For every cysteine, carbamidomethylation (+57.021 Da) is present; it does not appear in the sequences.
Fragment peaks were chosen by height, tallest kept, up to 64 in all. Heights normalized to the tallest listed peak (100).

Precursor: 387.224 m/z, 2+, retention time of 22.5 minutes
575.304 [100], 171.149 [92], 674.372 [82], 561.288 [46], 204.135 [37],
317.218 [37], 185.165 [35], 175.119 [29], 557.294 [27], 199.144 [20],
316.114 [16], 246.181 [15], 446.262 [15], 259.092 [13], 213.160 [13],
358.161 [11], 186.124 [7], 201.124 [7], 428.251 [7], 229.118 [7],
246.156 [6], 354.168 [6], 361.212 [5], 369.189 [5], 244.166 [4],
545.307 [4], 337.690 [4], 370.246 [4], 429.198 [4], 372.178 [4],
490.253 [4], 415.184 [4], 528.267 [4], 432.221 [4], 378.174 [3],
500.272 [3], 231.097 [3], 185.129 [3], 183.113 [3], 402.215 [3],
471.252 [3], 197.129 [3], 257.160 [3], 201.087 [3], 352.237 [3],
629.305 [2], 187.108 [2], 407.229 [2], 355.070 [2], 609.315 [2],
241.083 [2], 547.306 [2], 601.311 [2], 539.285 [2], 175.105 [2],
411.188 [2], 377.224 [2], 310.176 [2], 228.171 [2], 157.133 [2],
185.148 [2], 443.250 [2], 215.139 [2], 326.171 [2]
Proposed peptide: VVEELGK
Assignment confidence: 0.60
Also possible: VVEEIGK, 0.35
Leucine and isoleucine cannot be told apart here.
Interpreted peaks (first sequence):
171.15 → a2
186.12 → y2-H2O
187.11 → y2-NH3
199.14 → b2
201.12 → internal VE-CO
204.14 → y2
229.12 → internal VE
231.10 → internal EE-CO
241.08 → internal EE-H2O
259.09 → internal EE
310.18 → b3-H2O
317.22 → y3
337.69 → y6++
354.17 → internal EEL-H2O
358.16 → internal VEE
372.18 → internal EEL
428.25 → y4-H2O
429.20 → internal EELG
446.26 → y4
557.29 → y5-H2O
575.30 → y5
674.37 → y6

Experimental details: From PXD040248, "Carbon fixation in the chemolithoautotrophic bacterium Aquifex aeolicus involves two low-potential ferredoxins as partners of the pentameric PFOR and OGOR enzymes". In terms of species, the sample is from Aquifex aeolicus. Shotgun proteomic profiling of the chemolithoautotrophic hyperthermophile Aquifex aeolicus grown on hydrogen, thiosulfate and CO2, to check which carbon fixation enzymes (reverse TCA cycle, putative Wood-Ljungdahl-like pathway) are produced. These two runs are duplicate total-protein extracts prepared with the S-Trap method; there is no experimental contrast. The sample: strain: VF5; material: cells; medium: SME mineral medium with thiosulfate under H2/CO2; time: late exponential phase; extract: total protein extract (5% SDS), S-Trap digestion. Proteins were digested with trypsin. Spectra were recorded on Q Exactive using HCD fragmentation.